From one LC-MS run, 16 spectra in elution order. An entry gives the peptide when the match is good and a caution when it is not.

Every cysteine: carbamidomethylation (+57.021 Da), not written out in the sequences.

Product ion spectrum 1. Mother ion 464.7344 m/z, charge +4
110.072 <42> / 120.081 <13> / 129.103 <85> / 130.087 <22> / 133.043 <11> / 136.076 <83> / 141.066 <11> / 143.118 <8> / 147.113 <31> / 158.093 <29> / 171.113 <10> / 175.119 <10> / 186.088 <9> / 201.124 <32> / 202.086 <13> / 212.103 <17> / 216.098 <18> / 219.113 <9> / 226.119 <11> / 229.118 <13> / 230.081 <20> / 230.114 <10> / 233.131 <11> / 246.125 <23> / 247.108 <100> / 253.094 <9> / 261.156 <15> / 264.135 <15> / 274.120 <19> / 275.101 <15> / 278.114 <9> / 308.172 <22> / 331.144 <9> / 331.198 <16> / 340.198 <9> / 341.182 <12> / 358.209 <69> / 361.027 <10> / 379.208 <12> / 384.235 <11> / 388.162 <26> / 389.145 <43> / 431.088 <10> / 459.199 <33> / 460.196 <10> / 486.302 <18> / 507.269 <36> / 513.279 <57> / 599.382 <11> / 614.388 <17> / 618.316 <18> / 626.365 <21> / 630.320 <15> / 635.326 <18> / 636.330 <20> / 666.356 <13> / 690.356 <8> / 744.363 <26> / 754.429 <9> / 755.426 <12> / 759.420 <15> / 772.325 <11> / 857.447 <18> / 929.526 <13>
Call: QYNAPTDHGLCIKPNK (0.99)
Ions assigned:
y1: 147.113
y2: 261.156
y3: 358.209
y4: 486.302
y5: 599.382
y6: 759.420
y8: 929.526
y12^2: 690.356
y1-18: 129.103
y1-17: 130.087
y3-18: 340.198
y3-17: 341.182
b2-18: 274.120
b2-17: 275.101
b3-18: 388.162
b3-17: 389.145
b4-18: 459.199
b7-18: 772.325
a2: 264.135
int HGL: 308.172
int GLC: 331.144
H immonium: 110.072
C(cam) immonium: 133.043
Y immonium: 136.076
Further peaks fit a co-eluting peptide: RVQELQQGAFGR (3+), giving y1 175.119, y3 379.208, b3 384.235, y5 507.269, b4 513.279, b5 626.365, y6 635.326

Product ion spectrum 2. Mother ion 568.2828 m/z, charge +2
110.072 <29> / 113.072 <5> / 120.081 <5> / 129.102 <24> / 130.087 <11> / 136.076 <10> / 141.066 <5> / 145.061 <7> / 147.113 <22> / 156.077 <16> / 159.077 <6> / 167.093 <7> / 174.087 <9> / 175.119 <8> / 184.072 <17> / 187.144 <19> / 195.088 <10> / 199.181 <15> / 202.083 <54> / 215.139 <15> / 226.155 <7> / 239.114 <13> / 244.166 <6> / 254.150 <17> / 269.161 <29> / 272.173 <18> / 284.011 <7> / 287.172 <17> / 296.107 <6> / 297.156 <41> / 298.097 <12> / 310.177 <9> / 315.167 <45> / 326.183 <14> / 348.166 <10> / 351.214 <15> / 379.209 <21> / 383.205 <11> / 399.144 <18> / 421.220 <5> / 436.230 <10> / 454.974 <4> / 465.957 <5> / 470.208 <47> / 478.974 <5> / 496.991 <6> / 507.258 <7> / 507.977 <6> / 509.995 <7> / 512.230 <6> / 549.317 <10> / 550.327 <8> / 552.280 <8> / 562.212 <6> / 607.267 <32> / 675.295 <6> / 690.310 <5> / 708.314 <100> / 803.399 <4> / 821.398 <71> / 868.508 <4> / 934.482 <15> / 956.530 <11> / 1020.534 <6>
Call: [Carbamyl]-GTLITHCYK (0.99)
Ions assigned:
y1: 147.113
y2: 310.177
y3: 470.208
y4: 607.267
y5: 708.314
y6: 821.398
y7: 934.482
b2: 202.083
b3: 315.167
y1-18: 129.102
y1-17: 130.087
y5-18: 690.310
b2-18: 184.072
b3-18: 297.156
a2: 174.087
a3: 287.172
int TL-28: 187.144
int TL: 215.139
int TH: 239.114
int HC: 298.097
int THC: 399.144
int ITHC: 512.230
int THCY: 562.212
H immonium: 110.072
Y immonium: 136.076

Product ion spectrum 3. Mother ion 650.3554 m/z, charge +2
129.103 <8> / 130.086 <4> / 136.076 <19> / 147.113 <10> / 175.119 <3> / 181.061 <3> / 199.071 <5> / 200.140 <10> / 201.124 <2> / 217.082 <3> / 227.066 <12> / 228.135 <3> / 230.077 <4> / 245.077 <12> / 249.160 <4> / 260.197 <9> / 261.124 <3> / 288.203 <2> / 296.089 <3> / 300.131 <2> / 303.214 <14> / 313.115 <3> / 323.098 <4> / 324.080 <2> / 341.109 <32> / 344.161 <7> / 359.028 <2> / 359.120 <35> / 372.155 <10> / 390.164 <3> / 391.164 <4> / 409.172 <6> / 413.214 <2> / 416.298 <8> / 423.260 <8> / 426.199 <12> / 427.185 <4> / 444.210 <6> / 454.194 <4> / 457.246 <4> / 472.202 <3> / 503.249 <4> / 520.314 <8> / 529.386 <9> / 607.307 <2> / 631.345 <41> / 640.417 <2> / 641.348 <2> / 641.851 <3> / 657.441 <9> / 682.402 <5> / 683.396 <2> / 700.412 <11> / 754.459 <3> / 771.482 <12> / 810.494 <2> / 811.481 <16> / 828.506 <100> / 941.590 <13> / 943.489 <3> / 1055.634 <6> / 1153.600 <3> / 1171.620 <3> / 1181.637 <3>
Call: EDNIGNQLLRK (0.99)
Ions assigned:
y1: 147.113
y2: 303.214
y3: 416.298
y4: 529.386
y5: 657.441
y6: 771.482
y7: 828.506
y8: 941.590
y9: 1055.634
b2: 245.077
b3: 359.120
b4: 472.202
b10: 1153.600
y1-18: 129.103
y1-17: 130.086
y5-17: 640.417
y6-17: 754.459
y7-17: 811.481
b2-18: 227.066
b3-18: 341.109
b4-18: 454.194
a2: 217.082
a4: 444.210
p-18^2: 641.348
int NI-28: 200.140
int NI: 228.135
int DN: 230.077
int GNQ: 300.131
int IGNQ: 413.214
p-18^2+i: 641.851

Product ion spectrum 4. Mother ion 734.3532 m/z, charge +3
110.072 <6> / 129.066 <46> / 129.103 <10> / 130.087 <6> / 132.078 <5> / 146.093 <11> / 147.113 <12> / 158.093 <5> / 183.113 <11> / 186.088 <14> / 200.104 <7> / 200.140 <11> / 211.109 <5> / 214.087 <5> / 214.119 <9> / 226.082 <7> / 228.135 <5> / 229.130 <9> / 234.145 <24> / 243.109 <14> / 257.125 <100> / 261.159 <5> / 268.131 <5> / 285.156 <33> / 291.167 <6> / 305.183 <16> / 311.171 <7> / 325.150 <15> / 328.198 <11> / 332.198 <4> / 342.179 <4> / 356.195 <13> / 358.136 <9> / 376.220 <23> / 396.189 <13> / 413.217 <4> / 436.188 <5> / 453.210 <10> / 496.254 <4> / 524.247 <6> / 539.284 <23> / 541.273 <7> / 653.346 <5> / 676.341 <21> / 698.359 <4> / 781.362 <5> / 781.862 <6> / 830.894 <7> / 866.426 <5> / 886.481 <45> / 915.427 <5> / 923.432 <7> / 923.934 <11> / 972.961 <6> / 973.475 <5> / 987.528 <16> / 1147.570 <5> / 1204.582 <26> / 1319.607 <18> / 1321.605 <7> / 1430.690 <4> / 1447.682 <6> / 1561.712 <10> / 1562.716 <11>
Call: GAQVNAVNQN[Deamidated]GCTPLHYAASK (0.98)
Ions assigned:
y1: 147.113
y2: 234.145
y3: 305.183
y4: 376.220
y5: 539.284
y6: 676.341
y8: 886.481
y9: 987.528
y10: 1147.570
y11: 1204.582
y12: 1319.607
y14: 1561.712
y14^2: 781.362
y15^2: 830.894
y17^2: 923.432
y18^2: 972.961
b2: 129.066
b3: 257.125
b4: 356.195
b6: 541.273
y1-18: 129.103
y1-17: 130.087
b5-17: 453.210
b6-17: 524.247
a3: 229.130
a4: 328.198
int NA-28: 158.093
int NA: 186.088
int AQ: 200.104
int QV-28: 200.140
int VN: 214.119
int QV: 228.135
int NQ: 243.109
int VNA: 285.156
int QVN: 342.179
int NQN[Deamidated]: 358.136
int AQVN: 413.217
int PLHYAA: 653.346
H immonium: 110.072
y14^2+i: 781.862
y17^2+i: 923.934
y14+i: 1562.716

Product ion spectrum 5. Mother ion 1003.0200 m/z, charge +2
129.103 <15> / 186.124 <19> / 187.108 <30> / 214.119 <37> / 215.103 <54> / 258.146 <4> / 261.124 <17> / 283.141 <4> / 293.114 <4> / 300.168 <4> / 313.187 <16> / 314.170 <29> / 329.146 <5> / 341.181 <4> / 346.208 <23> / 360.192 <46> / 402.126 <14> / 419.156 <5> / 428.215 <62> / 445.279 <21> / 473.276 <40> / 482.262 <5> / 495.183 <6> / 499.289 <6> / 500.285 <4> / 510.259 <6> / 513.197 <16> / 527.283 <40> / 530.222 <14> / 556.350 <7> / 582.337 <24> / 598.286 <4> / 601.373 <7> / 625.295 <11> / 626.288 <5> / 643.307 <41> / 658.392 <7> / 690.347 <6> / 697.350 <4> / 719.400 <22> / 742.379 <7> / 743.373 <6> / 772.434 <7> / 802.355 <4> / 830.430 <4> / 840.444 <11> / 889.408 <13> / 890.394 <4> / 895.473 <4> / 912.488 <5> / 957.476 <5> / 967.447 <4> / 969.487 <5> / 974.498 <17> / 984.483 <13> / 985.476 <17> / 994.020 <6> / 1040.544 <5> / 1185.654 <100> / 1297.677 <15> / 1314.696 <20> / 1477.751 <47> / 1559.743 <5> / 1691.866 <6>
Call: DVVNVYEPQLQHHVAQK via the M+1 peak (0.90)
Ions assigned:
y3: 346.208
y4: 445.279
y5: 582.337
y6: 719.400
y10: 1185.654
y11: 1314.696
y12: 1477.751
y15^2: 895.473
b2: 215.103
b3: 314.170
b4: 428.215
b5: 527.283
b6: 690.347
y1-18: 129.103
y2-17: 258.146
y7-17: 830.430
y11-17: 1297.677
b5-17: 510.259
b7-17: 802.355
a2: 187.108
a5: 499.289
p-17^2: 994.020
int VN-28: 186.124
int VN: 214.119
int YE: 293.114
int VVN: 313.187

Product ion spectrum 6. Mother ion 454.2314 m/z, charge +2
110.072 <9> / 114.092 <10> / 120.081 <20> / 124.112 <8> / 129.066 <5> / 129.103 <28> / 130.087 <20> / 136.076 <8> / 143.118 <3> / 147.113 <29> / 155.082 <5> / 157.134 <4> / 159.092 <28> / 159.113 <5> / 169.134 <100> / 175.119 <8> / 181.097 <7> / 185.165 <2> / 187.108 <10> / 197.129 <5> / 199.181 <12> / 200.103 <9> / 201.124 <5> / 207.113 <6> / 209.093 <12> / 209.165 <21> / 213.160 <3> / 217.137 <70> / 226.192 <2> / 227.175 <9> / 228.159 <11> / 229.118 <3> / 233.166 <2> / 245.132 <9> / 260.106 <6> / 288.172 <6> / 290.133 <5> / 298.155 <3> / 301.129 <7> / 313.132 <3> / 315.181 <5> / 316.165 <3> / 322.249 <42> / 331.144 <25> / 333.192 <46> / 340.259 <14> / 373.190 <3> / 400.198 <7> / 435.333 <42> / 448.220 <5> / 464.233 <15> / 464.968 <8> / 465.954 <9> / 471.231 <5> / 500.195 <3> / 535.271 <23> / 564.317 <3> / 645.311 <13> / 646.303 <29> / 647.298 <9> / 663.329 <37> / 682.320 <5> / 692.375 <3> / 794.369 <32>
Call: LMQAMWK (0.99)
Ions assigned:
y1: 147.113
y2: 333.192
y3: 464.233
y4: 535.271
y5: 663.329
y6: 794.369
b2: 245.132
b3: 373.190
y1-18: 129.103
y1-17: 130.087
y2-18: 315.181
y2-17: 316.165
y5-17: 646.303
a2: 217.137
int MQA: 331.144
W immonium: 159.092

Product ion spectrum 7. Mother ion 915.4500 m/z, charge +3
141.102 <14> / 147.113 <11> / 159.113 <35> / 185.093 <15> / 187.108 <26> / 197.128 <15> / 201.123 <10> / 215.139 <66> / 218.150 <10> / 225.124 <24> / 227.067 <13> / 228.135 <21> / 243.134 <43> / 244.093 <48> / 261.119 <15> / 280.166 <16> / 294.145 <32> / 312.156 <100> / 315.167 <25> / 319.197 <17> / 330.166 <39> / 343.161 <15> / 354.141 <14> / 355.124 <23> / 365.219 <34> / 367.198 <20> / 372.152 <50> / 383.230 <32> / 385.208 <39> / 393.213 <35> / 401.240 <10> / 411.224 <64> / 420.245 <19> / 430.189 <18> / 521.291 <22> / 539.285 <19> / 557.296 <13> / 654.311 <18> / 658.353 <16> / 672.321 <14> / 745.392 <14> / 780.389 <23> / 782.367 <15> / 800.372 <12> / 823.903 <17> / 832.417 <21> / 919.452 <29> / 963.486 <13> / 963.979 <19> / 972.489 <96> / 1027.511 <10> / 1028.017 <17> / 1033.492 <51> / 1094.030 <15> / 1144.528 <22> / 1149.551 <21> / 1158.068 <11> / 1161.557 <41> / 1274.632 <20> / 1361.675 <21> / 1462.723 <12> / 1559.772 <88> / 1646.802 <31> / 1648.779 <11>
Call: ELSVQDQPSLSPTSLQNSSSHTTTAK via the M+1 peak (0.90)
Ions assigned:
y1: 147.113
y2: 218.150
y3: 319.197
y4: 420.245
y5: 521.291
y6: 658.353
y7: 745.392
y8: 832.417
y9: 919.452
y10: 1033.492
y11: 1161.557
y12: 1274.632
y13: 1361.675
y14: 1462.723
y15: 1559.772
y15^2: 780.389
y16: 1646.802
y16^2: 823.903
y19^2: 972.489
y21^2: 1094.030
y22^2: 1158.068
b2: 243.134
b3: 330.166
b5: 557.296
b6: 672.321
b7: 800.372
y2-17: 201.123
y11-17: 1144.528
y19-18^2: 963.486
y19-17^2: 963.979
y20-18^2: 1027.511
y20-17^2: 1028.017
y22-17^2: 1149.551
b2-18: 225.124
b3-18: 312.156
b4-18: 411.224
b5-18: 539.285
b6-18: 654.311
b7-18: 782.367
a2: 215.139
int SV-28: 159.113
int PS: 185.093
int SV: 187.108
int VQ: 228.135
int QD: 244.093
int SVQ: 315.167
int VQD: 343.161
int QDQ: 372.152
int PSLS: 385.208

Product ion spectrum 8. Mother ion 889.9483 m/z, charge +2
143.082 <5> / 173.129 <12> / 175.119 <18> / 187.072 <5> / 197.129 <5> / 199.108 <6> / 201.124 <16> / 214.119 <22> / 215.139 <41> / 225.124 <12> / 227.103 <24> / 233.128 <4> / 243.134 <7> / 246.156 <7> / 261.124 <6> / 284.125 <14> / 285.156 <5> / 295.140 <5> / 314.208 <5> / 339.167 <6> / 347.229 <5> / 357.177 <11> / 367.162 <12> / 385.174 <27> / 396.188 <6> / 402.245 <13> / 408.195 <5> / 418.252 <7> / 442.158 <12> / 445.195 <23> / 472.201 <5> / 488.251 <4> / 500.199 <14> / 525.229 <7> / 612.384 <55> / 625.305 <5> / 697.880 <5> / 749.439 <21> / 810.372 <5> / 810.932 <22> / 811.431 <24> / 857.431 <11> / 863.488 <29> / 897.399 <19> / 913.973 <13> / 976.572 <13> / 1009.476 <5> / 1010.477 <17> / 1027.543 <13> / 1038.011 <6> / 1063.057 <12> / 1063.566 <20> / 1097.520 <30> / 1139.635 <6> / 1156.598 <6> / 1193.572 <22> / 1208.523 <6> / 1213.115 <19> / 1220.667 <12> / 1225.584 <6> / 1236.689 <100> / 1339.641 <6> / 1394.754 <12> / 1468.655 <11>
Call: [Carbamyl]-DPEGTPYINHPIGVAR (0.99)
Ions assigned:
y1: 175.119
y2: 246.156
y4: 402.245
y6: 612.384
y7: 749.439
y8: 863.488
y9: 976.572
y10: 1139.635
y11: 1236.689
y13: 1394.754
y13^2: 697.880
y15^2: 810.932
b4: 442.158
int PEG: 284.125
int PEGT: 385.174
int PYIN: 488.251
y15^2+i: 811.431

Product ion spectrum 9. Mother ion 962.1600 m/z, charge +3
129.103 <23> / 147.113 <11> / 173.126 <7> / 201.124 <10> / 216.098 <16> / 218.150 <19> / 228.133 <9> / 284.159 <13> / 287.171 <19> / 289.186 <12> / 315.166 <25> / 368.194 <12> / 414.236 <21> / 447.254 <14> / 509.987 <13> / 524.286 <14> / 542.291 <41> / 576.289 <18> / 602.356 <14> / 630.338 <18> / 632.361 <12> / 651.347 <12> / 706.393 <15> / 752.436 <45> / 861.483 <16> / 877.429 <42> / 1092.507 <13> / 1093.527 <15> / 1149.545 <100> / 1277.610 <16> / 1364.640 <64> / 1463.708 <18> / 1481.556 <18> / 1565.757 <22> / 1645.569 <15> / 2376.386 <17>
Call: GTGVVQPLPAAQTVTVSQGSQTEAESAAAK via the M+1 peak (0.50); GTGVVQPLPAAQ[Deamidated]TVTVSQGSQTEAESAAAK (0.35)
Ions assigned (top candidate):
y1: 147.113
y2: 218.150
y3: 289.186
y5: 447.254
y6: 576.289
y9: 877.429
y11: 1092.507
y12: 1149.545
y13: 1277.610
y14: 1364.640
y15: 1463.708
b3: 216.098
b4: 315.166
b5: 414.236
b6: 542.291
b8: 752.436
y1-18: 129.103
y2-17: 201.124
b6-18: 524.286
a4: 287.171
int VQ: 228.133
int PAAQ: 368.194

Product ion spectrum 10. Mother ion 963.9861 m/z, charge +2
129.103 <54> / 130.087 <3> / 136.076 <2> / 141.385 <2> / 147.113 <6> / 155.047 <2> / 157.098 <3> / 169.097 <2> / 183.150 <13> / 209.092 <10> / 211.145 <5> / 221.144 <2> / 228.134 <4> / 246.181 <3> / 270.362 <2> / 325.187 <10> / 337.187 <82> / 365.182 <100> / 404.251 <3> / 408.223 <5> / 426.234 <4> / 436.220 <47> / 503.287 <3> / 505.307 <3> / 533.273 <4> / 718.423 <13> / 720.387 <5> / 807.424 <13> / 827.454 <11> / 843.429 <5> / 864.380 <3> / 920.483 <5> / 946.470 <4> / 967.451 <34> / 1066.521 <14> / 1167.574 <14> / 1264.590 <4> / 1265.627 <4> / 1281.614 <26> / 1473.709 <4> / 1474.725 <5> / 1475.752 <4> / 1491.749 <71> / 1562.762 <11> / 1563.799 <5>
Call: [Gln->pyro-Glu]-QPGVAPINTVCSNTTSAVK (0.99)
Ions assigned:
y1: 147.113
y2: 246.181
y4: 404.251
y7: 720.387
y8: 807.424
y9: 967.451
y10: 1066.521
y11: 1167.574
y12: 1281.614
y14: 1491.749
b2: 209.092
b4: 365.182
b5: 436.220
b6: 533.273
y1-18: 129.103
y1-17: 130.087
y12-17: 1264.590
y14-17: 1474.725
b9-18: 843.429
a4: 337.187
a5: 408.223
int GV: 157.098
int AP: 169.097
int PI-28: 183.150
int PI: 211.145
int IN: 228.134
int PIN: 325.187
int PINT: 426.234

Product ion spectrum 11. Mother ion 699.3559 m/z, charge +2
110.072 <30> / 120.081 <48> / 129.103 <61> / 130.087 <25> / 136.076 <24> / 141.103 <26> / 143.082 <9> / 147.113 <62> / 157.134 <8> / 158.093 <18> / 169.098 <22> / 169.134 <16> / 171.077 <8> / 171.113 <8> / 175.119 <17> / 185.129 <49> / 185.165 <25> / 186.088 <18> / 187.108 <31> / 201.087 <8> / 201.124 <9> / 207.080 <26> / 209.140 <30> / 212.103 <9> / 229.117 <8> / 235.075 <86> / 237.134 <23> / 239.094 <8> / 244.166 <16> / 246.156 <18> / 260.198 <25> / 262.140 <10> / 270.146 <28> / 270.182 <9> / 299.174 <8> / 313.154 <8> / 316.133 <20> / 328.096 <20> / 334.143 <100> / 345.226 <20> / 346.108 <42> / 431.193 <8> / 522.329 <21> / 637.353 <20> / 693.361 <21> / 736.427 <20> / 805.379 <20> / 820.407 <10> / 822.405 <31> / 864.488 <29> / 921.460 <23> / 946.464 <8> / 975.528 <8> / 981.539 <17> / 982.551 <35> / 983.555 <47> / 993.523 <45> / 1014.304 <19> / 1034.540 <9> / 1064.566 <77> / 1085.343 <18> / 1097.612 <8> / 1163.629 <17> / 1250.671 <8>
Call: M[Oxidation]SVAEQVDYVIK (0.99)
Ions assigned:
y1: 147.113
y2: 260.198
y4: 522.329
y5: 637.353
y6: 736.427
y7: 864.488
y8: 993.523
y9: 1064.566
y10: 1163.629
y11: 1250.671
b2: 235.075
b3: 334.143
y1-18: 129.103
y1-17: 130.087
y8-18: 975.528
b2-64: 171.077
b3-64: 270.146
b3-18: 316.133
a2: 207.080
Y immonium: 136.076

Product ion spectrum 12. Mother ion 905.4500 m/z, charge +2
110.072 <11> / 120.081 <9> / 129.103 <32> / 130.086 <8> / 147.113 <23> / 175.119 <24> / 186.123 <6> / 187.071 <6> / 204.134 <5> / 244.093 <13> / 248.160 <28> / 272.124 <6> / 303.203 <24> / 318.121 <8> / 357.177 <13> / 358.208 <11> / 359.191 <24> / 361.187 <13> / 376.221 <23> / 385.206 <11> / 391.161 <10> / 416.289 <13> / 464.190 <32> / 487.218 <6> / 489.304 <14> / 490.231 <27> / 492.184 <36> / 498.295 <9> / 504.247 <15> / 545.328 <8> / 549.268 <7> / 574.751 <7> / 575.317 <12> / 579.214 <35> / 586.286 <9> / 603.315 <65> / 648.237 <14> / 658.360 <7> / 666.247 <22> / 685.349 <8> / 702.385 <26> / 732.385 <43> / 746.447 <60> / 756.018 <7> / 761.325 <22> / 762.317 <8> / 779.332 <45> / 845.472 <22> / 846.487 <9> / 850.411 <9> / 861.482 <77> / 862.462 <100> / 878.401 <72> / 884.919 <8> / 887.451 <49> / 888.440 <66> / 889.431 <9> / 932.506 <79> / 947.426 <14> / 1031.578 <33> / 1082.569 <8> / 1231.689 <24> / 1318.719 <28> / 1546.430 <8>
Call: [Gln->pyro-Glu]-QENHSSLVSLGGEIQTK (0.99)
Ions assigned:
y1: 147.113
y2: 248.160
y3: 376.221
y4: 489.304
y7: 732.385
y8: 845.472
y9: 932.506
y10: 1031.578
y12: 1231.689
y13: 1318.719
b4: 492.184
b5: 579.214
b6: 666.247
b7: 779.332
b8: 878.401
y1-18: 129.103
y1-17: 130.086
y3-18: 358.208
y3-17: 359.191
b6-18: 648.237
b7-18: 761.325
b9-18: 947.426
a4: 464.190
a8: 850.411
int GE: 187.071
int EN: 244.093
int LGGE: 357.177
H immonium: 110.072

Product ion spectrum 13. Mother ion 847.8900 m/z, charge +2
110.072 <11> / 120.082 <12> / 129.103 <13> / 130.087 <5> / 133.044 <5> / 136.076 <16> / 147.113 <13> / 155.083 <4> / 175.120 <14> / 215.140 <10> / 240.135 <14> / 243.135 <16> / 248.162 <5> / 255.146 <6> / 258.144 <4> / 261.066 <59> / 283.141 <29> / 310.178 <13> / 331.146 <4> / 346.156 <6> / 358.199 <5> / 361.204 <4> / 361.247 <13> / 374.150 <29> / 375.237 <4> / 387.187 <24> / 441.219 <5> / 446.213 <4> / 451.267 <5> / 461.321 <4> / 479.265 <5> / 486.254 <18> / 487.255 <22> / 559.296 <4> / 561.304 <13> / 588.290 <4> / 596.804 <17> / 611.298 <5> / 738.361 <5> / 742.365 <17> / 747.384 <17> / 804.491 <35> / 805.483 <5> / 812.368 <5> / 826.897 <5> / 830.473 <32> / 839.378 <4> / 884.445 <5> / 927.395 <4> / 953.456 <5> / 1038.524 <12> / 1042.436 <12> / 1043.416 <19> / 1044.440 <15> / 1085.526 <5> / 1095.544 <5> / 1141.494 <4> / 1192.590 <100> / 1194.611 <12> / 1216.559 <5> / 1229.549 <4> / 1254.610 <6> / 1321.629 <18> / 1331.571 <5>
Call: [Carbamyl]-GCIEPGPGHWGELSR (0.99)
Ions assigned:
y1: 175.120
y3: 375.237
y5: 561.304
y6: 747.384
y7: 884.445
y9: 1038.524
y10: 1095.544
y11: 1192.590
y11^2: 596.804
y12: 1321.629
b2: 261.066
b3: 374.150
y4-17: 487.255
y11-17^2: 588.290
a3: 346.156
p-17^2: 839.378
int PG: 155.083
int IE-28: 215.140
int IE: 243.135
H immonium: 110.072
C(cam) immonium: 133.044

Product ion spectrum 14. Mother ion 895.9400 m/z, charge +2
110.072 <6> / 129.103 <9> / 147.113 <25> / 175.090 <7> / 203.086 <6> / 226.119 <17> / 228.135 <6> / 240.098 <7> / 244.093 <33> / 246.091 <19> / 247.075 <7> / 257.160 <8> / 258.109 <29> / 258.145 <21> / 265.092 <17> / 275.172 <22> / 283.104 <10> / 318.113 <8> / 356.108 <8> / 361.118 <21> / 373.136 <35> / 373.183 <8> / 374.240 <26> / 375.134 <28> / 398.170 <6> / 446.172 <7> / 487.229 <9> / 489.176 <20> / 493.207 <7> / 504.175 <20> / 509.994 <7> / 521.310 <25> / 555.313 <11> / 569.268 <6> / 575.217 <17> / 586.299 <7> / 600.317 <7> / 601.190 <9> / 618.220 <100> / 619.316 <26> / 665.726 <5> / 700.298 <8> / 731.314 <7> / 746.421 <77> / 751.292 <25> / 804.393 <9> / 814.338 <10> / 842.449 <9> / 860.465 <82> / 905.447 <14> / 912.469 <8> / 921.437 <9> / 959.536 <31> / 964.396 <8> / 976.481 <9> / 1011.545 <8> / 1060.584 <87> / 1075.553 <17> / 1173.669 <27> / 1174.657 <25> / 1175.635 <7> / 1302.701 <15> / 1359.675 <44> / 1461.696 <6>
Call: [Carbamyl]-AMDQEITVNPQFVQK (0.99)
Ions assigned:
y1: 147.113
y2: 275.172
y3: 374.240
y4: 521.310
y6: 746.421
y7: 860.465
y8: 959.536
y9: 1060.584
y10: 1173.669
y11: 1302.701
b2: 246.091
b3: 361.118
b4: 489.176
b5: 618.220
y1-18: 129.103
y2-18: 257.160
y2-17: 258.145
b5-17: 601.190
b7-18: 814.338
int PQ: 226.119
int VQ: 228.135
int QE-18: 240.098
int DQ: 244.093
int MD: 247.075
int QE: 258.109
int DQE: 373.136
int MDQ: 375.134
int NPQF: 487.229
int MDQE: 504.175
int PQFVQ: 600.317

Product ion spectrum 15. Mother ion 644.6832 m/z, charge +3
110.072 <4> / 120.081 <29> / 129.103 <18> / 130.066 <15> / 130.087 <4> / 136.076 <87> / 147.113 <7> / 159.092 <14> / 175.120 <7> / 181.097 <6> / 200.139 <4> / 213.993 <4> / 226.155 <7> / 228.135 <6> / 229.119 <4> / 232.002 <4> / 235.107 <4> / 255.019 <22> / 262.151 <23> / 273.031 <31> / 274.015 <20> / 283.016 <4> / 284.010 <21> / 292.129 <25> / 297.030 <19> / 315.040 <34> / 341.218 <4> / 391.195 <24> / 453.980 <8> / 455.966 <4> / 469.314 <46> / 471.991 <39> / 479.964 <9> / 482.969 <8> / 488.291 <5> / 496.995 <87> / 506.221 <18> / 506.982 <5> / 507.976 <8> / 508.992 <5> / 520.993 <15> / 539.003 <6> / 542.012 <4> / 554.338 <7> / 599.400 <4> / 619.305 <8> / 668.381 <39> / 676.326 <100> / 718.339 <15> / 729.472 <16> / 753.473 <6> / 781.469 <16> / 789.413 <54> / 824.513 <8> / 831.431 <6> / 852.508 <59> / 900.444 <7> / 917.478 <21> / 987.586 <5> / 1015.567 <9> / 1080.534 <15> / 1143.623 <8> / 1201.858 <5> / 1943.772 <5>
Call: VRGLQNLAYQLGLDESR (0.99)
Ions assigned:
y1: 175.120
y2: 262.151
y3: 391.195
y4: 506.221
y5: 619.305
y6: 676.326
y7: 789.413
y8: 917.478
y9: 1080.534
b5: 554.338
b6: 668.381
b7: 781.469
b8: 852.508
b9: 1015.567
b10: 1143.623
y8-17: 900.444
a7: 753.473
a8: 824.513
int NL-28: 200.139
int NL: 228.135
int LD: 229.119
int AY: 235.107
int YQ: 292.129
Y immonium: 136.076

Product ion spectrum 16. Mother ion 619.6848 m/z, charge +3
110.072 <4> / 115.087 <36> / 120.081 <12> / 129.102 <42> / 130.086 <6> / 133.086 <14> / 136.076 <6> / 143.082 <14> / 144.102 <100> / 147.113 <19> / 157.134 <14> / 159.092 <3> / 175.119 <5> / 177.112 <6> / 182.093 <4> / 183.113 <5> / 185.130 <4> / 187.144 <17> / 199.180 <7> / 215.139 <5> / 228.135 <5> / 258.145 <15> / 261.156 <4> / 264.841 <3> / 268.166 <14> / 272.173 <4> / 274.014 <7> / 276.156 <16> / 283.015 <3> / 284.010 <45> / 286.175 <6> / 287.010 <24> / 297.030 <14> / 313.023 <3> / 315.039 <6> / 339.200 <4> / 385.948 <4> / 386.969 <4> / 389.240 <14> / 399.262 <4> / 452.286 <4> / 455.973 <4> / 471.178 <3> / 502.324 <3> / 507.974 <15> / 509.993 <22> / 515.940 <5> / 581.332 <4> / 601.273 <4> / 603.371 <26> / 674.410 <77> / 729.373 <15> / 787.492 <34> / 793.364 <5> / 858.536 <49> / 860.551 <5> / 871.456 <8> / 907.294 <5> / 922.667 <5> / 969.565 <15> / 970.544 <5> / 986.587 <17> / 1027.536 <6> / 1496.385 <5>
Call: [Carbamyl]-VKKEDEVQAIATLIEK (0.99)
Ions assigned:
y1: 147.113
y2: 276.156
y3: 389.240
y4: 502.324
y5: 603.371
y6: 674.410
y7: 787.492
y8: 858.536
y9: 986.587
b1: 143.082
b7: 871.456
y1-18: 129.102
y1-17: 130.086
y2-18: 258.145
y9-17: 969.565
a1: 115.087
int AI-28: 157.134
int AI: 185.130
int TL-28: 187.144
int TL: 215.139
int VQ: 228.135
int IAT-18: 268.166
int IAT: 286.175
int IATL: 399.262

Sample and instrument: The sample was prepared from Homo sapiens. HEK293T cell lysate digested and fractionated offline into 12 fractions; each fraction analysed by LC-MS/MS on a Q Exactive in duplicate (A/B). Recorded for this sample: strain: HEK293T; material: cells; method: Q Exactive, data-dependent MS/MS. The protease used was trypsin. Acquired with HCD fragmentation.